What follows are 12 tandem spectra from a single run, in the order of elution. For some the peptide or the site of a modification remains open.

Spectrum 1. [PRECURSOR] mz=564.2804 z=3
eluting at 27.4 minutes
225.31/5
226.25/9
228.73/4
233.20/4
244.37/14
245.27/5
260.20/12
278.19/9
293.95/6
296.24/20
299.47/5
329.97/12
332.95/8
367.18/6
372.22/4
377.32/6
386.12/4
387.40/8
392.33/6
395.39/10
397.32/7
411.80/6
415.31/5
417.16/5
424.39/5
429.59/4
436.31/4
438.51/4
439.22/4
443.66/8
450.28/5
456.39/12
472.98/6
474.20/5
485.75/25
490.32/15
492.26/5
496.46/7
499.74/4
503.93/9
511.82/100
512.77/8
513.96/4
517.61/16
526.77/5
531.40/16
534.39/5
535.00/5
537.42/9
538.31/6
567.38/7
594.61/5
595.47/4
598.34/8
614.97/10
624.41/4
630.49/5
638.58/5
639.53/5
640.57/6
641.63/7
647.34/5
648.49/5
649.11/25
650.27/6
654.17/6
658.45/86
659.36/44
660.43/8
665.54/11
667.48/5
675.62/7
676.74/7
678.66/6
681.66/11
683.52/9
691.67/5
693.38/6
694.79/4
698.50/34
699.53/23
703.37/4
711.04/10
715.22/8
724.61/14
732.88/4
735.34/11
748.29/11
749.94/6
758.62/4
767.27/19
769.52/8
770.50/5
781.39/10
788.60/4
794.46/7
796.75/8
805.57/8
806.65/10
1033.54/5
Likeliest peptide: ASHVTKDM(ox)FPGPYPK - secure, 99%
Observed mass: 1689.819 Da
Ion assignments:
511.82	y13(3+)
658.45	y6
659.36	y6+i
698.50	y12(2+)
649.11	y11(2+)
296.24	b3
767.27	y13(2+)
517.61	b9(2+)
244.37	y2
724.61	b13(2+)
329.97	y6(2+)
395.39	b4
278.19	b3-H2O
226.25	y2-H2O
805.57	y7
598.34	y10(2+)
496.46	b5
1033.54	b9
624.41	b6

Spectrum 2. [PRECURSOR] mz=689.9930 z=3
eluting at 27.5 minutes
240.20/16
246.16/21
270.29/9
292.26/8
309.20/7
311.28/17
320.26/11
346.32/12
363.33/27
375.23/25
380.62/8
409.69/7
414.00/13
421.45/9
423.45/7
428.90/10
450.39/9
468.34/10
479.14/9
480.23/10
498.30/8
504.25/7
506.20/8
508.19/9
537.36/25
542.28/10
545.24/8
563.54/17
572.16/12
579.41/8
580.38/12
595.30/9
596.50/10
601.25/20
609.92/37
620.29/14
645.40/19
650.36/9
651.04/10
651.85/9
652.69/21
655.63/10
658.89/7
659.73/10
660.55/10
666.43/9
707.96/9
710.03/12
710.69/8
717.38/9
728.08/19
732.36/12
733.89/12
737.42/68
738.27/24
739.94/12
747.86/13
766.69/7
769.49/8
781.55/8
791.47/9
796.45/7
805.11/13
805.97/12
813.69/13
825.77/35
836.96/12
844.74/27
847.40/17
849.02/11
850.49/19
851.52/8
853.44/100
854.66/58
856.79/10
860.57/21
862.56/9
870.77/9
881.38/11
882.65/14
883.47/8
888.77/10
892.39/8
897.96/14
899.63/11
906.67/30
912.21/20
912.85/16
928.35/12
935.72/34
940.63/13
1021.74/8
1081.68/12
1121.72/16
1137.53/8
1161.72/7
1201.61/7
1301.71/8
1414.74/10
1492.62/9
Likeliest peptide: AKYPH(cam)DVVNHLSC(cam)DEAR - favoured, 65%; else AK(cam)YPHDVVNHLSC(cam)DEAR - outside chance, 5%
The doubt is over which residue is modified.
Observed mass: 2066.957 Da
Ion assignments under the best match:
853.44	y14(2+)
737.42	y6
609.92	b10(2+)
363.33	b3
375.23	y3
738.27	y6+i
246.16	y2
912.21	b15(2+)
850.49	y7
847.40	b14(2+)
805.11	y13(2+)
346.32	b3-NH3
1081.68	b9
710.03	b12(2+)
1414.74	y12
707.96	y12(2+)
650.36	y5
666.43	b11(2+) or y16(3+)
769.49	b6
1201.61	b10-NH3

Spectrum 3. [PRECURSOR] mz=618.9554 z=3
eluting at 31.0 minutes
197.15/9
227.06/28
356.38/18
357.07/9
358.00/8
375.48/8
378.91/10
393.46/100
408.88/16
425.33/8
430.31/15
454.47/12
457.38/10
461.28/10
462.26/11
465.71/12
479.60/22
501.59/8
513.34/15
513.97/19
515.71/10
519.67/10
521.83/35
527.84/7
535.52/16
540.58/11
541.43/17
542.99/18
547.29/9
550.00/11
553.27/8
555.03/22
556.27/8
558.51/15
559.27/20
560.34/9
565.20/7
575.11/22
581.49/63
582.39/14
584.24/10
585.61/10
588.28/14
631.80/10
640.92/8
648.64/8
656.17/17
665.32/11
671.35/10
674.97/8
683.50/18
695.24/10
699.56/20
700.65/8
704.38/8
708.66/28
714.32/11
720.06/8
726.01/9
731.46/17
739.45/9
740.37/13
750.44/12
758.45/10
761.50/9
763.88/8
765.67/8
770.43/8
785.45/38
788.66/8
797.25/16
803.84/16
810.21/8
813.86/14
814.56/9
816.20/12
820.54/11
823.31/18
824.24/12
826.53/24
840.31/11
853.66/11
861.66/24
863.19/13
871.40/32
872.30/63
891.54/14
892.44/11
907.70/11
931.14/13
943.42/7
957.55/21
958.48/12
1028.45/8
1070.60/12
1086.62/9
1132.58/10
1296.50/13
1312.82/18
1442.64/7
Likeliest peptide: IPEC(cam)N(deam)REGIPEEPEKG - probable, 85%
Observed mass: 1853.844 Da
Ion assignments:
393.46	y7(2+)
581.49	y15(3+)
785.45	y7
871.40	y15(2+)
826.53	b14(2+)
479.60	b8(2+)
957.55	b8
559.27	y5
823.31	y14(2+)
542.99	y10(2+)
430.31	y4
1296.50	b11
958.48	b8+i
1070.60	b9
584.24	b10(2+)
758.45	y13(2+)
671.35	y6-NH3
560.34	y5+i

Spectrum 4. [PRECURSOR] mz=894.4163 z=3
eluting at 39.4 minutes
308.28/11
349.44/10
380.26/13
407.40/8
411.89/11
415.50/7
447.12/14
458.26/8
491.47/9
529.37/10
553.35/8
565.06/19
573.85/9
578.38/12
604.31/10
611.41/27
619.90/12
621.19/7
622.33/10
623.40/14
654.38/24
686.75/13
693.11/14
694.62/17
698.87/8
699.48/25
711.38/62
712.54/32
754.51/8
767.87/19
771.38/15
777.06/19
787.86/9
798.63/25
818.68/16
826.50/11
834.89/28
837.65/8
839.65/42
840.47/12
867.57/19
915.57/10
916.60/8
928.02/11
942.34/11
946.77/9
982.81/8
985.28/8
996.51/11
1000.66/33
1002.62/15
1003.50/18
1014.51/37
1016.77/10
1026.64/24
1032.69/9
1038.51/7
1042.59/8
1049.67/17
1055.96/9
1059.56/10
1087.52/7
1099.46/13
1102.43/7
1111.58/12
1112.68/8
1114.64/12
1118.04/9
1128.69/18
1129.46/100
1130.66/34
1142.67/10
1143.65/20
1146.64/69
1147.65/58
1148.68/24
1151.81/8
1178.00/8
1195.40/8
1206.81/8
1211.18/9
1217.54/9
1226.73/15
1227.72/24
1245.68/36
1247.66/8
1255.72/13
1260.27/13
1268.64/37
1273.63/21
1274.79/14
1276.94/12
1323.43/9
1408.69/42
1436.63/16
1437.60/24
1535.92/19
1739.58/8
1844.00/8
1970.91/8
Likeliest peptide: GIAGREDVTDN(deam)SGYVSGYKGAGTYDK - probable, 95%
Observed mass: 2680.227 Da
Ion assignments:
1129.46	b23(2+) or b11
1146.64	y11
711.38	y7
1147.65	y11+i
1408.69	y13
839.65	y8
1014.51	b10 or b20(2+)
1245.68	y12
712.54	y7+i
699.48	b7
1227.72	y12-H2O
654.38	y6
1273.63	b13
777.06	y15(2+)
1049.67	y20(2+)
1436.63	b14
1002.62	y9
1274.79	b13+i
1111.58	b11-H2O
942.34	y18(2+)
996.51	b10-H2O
1059.56	y10
573.85	y11(2+)
1112.68	b11-H2O+i
1042.59	y10-NH3
1970.91	b19

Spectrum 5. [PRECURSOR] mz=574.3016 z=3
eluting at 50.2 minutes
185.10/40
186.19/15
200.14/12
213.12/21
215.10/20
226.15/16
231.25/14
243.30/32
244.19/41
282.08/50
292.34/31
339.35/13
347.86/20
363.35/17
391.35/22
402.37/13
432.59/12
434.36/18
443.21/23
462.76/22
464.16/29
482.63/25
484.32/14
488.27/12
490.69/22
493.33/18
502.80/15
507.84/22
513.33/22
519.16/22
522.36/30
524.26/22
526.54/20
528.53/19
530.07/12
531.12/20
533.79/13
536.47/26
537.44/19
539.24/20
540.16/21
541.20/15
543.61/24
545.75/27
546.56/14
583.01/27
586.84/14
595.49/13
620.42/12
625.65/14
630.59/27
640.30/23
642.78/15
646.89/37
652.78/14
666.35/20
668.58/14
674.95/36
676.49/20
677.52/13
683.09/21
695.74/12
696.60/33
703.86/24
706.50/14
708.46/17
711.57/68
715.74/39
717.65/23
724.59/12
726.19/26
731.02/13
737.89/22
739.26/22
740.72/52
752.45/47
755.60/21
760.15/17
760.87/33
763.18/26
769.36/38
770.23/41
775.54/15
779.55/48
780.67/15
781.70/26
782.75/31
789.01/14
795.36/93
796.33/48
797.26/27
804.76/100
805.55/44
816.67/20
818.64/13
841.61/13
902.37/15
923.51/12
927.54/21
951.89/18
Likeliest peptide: no reliable match
Observed mass: 1719.883 Da

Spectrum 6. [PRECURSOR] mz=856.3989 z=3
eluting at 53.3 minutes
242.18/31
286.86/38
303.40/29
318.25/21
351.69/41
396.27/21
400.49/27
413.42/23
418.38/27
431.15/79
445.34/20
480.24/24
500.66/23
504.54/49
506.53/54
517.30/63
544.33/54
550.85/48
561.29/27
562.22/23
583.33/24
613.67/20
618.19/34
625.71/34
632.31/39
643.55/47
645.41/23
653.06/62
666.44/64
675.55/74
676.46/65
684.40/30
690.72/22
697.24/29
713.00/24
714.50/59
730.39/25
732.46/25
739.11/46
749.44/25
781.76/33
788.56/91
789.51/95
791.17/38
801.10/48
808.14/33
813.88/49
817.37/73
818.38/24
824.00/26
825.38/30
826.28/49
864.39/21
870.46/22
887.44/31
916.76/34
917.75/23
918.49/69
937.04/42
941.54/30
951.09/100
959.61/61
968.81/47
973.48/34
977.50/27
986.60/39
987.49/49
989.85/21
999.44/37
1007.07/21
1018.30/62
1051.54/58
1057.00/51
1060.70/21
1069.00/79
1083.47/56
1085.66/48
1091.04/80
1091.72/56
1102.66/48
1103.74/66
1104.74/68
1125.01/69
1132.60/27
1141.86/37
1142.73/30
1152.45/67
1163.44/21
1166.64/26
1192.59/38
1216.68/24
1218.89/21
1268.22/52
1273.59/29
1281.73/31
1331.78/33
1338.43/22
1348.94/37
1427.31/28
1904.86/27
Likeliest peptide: EREM(ox)VATQQEMNDAQLMLQQR as its M+2 isotope - uncertain, 50%; else EREMVATQQEM(ox)NDAQLMLQQR as its M+2 isotope - uncertain, 45%
The doubt is over which residue is modified.
Observed mass: 2566.175 Da (M+2 peak)
Ion assignments under the best match:
788.56	y6
431.15	y3
675.55	y5 or b11(2+)
544.33	y4
987.49	y8
1102.66	y9
739.11	y12(2+)
916.76	y7
825.38	b14(2+)
303.40	y2
1904.86	y16
732.46	b6 or b12(2+)
1216.68	y10
413.42	y3-H2O
1218.89	y20(2+)

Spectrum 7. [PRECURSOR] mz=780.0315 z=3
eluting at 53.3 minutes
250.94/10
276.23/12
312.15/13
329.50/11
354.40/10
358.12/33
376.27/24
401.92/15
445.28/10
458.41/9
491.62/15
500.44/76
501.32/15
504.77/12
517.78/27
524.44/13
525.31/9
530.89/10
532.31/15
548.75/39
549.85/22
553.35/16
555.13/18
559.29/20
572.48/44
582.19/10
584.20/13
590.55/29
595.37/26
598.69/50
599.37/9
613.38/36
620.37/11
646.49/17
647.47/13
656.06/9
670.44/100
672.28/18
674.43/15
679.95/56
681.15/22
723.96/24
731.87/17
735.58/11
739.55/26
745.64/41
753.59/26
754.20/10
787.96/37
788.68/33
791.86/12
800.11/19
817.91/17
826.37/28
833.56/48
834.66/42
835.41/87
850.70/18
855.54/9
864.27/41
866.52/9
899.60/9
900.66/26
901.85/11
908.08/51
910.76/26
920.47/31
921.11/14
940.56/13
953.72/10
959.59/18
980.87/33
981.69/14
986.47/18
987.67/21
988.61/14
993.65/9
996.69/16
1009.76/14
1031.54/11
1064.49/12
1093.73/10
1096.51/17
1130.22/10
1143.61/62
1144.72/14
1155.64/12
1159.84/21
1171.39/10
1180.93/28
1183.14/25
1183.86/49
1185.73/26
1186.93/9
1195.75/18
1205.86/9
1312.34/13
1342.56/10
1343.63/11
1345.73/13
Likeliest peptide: DSHH(ox)PASSFNVYFYGIPQGAK - outside chance, 25%; else DSH(ox)HPASSFNVYFYGIPQGAK - outside chance, 25%; else DSHHP(ox)ASSFNVYFYGIPQGAK - outside chance, 20%
The doubt is over which residue is modified.
Observed mass: 2337.073 Da
Ion assignments under the best match:
670.44	y7
835.41	b8
500.44	y5
1143.61	y10
679.95	b12(2+)
598.69	b11(2+)
833.56	y8
572.48	y10(2+)
548.75	b10(2+)
613.38	y6
980.87	y9
753.59	b13(2+)
1096.51	b10 or b20(2+)
501.32	y5+i
1144.72	y10+i
981.69	y9+i
312.15	a3

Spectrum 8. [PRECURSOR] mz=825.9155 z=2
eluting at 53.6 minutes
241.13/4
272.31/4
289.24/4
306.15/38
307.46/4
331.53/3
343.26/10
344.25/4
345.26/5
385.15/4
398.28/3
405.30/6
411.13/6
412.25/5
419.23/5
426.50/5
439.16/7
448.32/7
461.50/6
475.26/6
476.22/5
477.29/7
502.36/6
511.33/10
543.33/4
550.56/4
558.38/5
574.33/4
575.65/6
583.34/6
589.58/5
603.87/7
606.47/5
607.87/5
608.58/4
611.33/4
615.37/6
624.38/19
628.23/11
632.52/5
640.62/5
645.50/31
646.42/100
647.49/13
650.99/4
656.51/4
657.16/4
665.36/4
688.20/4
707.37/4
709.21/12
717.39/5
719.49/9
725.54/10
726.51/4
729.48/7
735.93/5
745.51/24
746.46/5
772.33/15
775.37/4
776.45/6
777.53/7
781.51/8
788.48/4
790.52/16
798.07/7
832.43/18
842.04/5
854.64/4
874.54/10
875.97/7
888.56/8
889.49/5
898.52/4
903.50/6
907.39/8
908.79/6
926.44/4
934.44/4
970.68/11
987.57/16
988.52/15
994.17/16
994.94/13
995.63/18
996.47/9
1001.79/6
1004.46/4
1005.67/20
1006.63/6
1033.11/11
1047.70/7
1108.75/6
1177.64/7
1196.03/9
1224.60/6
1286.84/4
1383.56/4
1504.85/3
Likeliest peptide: VNELSLYSVPEGQ(deam)SK - uncertain, 60%
Observed mass: 1649.816 Da
Ion assignments:
646.42	y6
745.51	y7
1005.67	b9
995.63	y9
832.43	y8
987.57	b9-H2O
647.49	y6+i
343.26	b3
719.49	y13(2+)
996.47	y9+i
888.56	b8-H2O
1177.64	y11-H2O
1006.63	b9+i
1108.75	y10
746.46	y7+i
345.26	y3-H2O
543.33	b5
656.51	b6
1504.85	b14

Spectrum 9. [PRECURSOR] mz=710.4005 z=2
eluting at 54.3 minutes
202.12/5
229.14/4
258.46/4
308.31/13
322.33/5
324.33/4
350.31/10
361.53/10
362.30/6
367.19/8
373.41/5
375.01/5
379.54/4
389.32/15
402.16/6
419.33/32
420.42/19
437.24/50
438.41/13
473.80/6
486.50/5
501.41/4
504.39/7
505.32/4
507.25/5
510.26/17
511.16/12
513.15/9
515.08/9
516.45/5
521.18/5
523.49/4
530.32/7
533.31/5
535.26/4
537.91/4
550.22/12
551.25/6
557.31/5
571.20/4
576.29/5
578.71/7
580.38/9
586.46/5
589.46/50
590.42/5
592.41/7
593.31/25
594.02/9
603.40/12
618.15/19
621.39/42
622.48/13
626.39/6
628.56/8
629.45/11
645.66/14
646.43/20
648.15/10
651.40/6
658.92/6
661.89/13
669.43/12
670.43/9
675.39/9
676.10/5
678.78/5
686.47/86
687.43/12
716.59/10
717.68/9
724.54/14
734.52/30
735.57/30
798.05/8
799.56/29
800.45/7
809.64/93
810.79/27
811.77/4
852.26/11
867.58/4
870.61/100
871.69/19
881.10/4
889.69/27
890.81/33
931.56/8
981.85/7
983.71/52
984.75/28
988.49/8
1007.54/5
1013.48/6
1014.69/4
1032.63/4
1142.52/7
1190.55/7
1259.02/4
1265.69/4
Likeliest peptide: ELH(cam)LAIPAEITR - favoured, 70%
Observed mass: 1418.786 Da
Ion assignments:
870.61	y8
686.47	y6
983.71	y9
437.24	b3
589.46	y5
621.39	b5
419.33	b3-H2O
734.52	b6
799.56	y7
984.75	y9+i
871.69	y8+i
389.32	y3
622.48	b5+i
438.41	b3+i
603.40	b5-H2O
687.43	y6+i
669.43	y6-NH3
800.45	y7+i
590.42	y5+i
501.41	y4-NH3

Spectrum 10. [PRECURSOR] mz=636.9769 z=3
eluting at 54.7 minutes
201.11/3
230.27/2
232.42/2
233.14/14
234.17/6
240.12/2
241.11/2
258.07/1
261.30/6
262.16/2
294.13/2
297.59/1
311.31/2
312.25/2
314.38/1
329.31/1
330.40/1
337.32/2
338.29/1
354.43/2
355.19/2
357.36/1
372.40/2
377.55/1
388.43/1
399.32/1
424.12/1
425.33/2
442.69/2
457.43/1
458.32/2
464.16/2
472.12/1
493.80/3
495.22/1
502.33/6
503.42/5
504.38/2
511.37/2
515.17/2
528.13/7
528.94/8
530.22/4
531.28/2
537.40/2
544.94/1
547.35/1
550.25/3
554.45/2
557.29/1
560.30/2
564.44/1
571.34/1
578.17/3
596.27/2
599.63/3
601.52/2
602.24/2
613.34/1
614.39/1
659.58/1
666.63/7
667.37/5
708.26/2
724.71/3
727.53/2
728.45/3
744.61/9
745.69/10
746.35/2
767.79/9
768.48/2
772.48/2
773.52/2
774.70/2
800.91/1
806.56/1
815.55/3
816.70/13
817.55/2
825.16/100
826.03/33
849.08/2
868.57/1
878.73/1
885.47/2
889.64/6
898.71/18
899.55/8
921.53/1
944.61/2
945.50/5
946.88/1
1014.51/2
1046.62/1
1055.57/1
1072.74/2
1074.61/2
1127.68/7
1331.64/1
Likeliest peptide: IFN(deam)SDGPQKDC(cam)VWTIK - favoured, 70%; else IFNSDGPQ(deam)KDC(cam)VWTIK - outside chance, 15%
The doubt is over which residue is modified.
Observed mass: 1907.909 Da
Ion assignments under the best match:
825.16	y14(2+)
898.71	y15(2+)
233.14	a2
816.70	b14-H2O(2+) or y14-NH3(2+)
767.79	y13(2+)
666.63	y11(2+)
261.30	b2
530.22	y4-NH3
578.17	b5
531.28	y4-NH3+i

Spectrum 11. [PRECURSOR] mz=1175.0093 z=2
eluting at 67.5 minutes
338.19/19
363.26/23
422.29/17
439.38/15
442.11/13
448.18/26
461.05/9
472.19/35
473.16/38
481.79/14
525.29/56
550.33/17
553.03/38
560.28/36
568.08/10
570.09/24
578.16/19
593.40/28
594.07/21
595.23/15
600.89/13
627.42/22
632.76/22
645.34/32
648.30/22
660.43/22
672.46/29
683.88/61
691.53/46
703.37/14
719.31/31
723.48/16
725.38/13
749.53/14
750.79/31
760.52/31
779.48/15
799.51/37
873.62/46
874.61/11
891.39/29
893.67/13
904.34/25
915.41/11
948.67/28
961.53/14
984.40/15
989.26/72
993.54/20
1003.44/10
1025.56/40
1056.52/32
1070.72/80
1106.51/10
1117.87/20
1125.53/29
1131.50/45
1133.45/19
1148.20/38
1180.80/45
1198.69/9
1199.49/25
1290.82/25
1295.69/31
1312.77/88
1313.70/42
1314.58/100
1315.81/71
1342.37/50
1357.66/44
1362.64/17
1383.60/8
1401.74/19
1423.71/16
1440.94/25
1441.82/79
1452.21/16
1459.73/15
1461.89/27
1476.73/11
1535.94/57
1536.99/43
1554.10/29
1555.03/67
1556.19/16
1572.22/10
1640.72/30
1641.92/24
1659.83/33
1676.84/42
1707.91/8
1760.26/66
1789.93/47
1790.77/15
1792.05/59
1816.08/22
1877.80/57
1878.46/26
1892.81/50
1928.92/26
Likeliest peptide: GSDDC(cam)GGFLKNYSGW(diox)ISYYK - probable, 85%
Observed mass: 2348.004 Da
Ion assignments:
1314.58	b12
1312.77	y10
1789.93	b16
1313.70	y10+i
1676.84	b15
473.16	y3
560.28	y4
891.39	b9-H2O or y6
1554.10	y12
948.67	y7
1440.94	y11
1401.74	b13
1423.71	y11-NH3
1790.77	b16+i
1198.69	y9
1383.60	b13-H2O

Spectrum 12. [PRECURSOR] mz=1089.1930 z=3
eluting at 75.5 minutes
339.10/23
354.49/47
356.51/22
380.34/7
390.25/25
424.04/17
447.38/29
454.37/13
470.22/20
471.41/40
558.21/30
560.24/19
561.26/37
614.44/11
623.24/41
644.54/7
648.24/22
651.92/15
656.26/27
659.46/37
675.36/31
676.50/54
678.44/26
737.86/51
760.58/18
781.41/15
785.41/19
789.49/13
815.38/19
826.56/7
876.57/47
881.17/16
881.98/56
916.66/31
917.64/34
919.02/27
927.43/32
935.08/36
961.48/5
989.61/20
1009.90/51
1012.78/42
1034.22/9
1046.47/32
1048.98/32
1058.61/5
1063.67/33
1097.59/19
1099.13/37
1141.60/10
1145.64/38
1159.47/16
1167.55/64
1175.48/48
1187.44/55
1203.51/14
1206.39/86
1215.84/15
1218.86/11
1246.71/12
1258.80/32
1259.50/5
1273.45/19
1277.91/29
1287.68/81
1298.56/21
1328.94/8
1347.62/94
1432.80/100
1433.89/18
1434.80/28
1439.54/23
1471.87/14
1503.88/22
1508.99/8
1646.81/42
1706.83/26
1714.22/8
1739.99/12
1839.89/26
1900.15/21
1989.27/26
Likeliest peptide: LDNQGKFNAWTAQSNSASEWLQIDLGSQR as its M+1 isotope - uncertain, 40%; else LDNQGKFNAWTAQSNSASEWLQ(deam)IDLGSQR - outside chance, 10%; else LDNQGKFNAWTAQSNSASEWLQIDLGSQ(deam)R - outside chance, 10%; else LDNQGKFN(deam)AWTAQSNSASEWLQIDLGSQR - outside chance, 5%
Observed mass: 3264.557 Da (M+1 peak)
Ion assignments under the best match:
881.98	b16(2+)
737.86	b13(2+)
1175.48	b21(2+)
471.41	b4
917.64	b17(2+) or b8
1046.47	y19(2+)
916.66	y8
675.36	y6
447.38	y4
656.26	b6
390.25	y3
560.24	y5
785.41	b7-H2O
1215.84	y10
781.41	b14(2+)

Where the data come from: Source species: Sus scrofa domesticus. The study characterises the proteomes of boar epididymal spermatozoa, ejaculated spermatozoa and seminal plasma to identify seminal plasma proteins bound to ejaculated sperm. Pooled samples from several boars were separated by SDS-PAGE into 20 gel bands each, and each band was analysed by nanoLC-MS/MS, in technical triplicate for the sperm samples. SDS protein extraction, SDS-PAGE (4-20%) cut into 20 bands, in-gel digestion, C18 zip-tip cleanup; nanoLC (PepMap C18 50 cm, 90 min gradient) on LTQ Orbitrap Velos, positive DDA top-20 CID. Sample details: strain: Pietrain; material: ejaculated spermatozoa; health: mature fertile; fraction: gel band 16; extract: SDS extraction, SDS-PAGE in-gel tryptic digest. The proteins had been digested by trypsin. MS instrument: LTQ Orbitrap Velos | fragmentation: CID. The fragment scans are low resolution (about ±0.5 m/z).